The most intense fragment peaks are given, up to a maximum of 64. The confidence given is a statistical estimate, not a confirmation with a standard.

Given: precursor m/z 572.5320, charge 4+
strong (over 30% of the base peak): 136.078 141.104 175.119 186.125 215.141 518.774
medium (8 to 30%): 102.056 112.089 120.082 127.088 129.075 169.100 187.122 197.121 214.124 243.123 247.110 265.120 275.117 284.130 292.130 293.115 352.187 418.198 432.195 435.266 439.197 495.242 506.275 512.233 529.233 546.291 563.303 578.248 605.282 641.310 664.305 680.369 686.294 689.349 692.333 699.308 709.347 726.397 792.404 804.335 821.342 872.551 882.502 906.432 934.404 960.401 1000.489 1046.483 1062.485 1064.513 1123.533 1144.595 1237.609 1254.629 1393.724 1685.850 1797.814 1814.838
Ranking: {"NVEIEYERNEERYQFLR": "fairly high, 90%"}
Theoretical neutral mass: 2286.1029 Da
Precursor mass error: -1.8 ppm
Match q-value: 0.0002
Fragment assignments: a2 = 186.13; y1 = 175.12; Imm-Y = 136.08; y13-NH3 = 1814.84; y5 = 726.40; y7^2 = 506.28; Imm-E = 102.06; y9-NH3 = 1237.61; Imm-R-NH3 = 112.09; Imm-F = 120.08; y9 = 1254.63; int. YQF = 439.20; y6 = 882.50

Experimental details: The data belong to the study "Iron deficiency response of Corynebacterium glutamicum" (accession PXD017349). Organism(s): Corynebacterium glutamicum ATCC 13032. Experimental condition: strain: ATCC 13032; genotype: wild type; material: cells; medium: glucose minimal medium; time: late exponential phase; treatment: regular iron; dose: 36 µM iron. Enzymatic digestion was performed using trypsin. Mass spectrometer: TripleTOF 6600.